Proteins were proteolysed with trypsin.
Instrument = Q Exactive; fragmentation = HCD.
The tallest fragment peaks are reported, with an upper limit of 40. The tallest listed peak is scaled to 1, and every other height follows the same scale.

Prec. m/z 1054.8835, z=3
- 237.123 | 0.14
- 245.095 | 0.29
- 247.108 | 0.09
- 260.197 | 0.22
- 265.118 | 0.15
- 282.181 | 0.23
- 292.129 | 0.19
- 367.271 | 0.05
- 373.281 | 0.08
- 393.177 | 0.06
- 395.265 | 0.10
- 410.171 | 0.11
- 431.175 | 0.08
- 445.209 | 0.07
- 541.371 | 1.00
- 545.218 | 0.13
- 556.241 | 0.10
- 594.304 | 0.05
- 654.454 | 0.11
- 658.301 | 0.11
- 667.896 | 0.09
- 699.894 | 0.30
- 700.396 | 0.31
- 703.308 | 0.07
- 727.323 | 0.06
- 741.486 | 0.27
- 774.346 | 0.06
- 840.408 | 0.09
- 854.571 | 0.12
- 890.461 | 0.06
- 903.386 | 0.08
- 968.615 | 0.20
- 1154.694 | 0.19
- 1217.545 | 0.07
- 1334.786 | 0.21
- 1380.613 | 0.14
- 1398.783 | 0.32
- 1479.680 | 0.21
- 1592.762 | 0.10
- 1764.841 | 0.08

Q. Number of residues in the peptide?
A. Length: 27 residues.

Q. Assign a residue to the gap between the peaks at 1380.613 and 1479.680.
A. Gap: 99.067 | Match: valine (V) | Residue mass: 99.068

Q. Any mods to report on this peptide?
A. Yes, this peptide carries oxidation on M17.

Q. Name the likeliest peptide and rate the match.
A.
- YTYQFAEADKYVIATPM[Oxidation]WNLSIPAILK - 0.99

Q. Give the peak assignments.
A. {"237.123": "a2", "245.095": "internal PM[Oxidation]", "247.108": "b2-H2O", "260.197": "y2", "265.118": "b2", "282.181": "internal IPA", "292.129": "internal YQ", "373.281": "y3", "393.177": "internal TYQ", "395.265": "internal IPAI", "410.171": "b3-H2O", "431.175": "internal PM[Oxidation]W", "541.371": "y5", "545.218": "internal PM[Oxidation]WN", "556.241": "b4", "654.454": "y6", "658.301": "internal PM[Oxidation]WNL", "667.896": "y12-CH4SO++", "699.894": "y12++", "700.396": "y12++ isotope", "703.308": "b5", "741.486": "y7", "774.346": "b6", "854.571": "y8", "903.386": "b7", "968.615": "y9", "1154.694": "y10", "1217.545": "b10", "1334.786": "y12-CH4SO", "1380.613": "b11", "1398.783": "y12", "1479.680": "b12", "1592.762": "b13", "1764.841": "b15"}

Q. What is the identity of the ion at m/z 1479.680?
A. The peak at m/z 1479.680 is b12: the first 12 residues (YTYQFAEADKYV), charge 1+.

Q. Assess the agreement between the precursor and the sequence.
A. Since the calculated m/z is 1054.8789, the error works out to +4.4 ppm.

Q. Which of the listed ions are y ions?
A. y2, y3, y5, y6, y7, y8, y9, y10 and y12.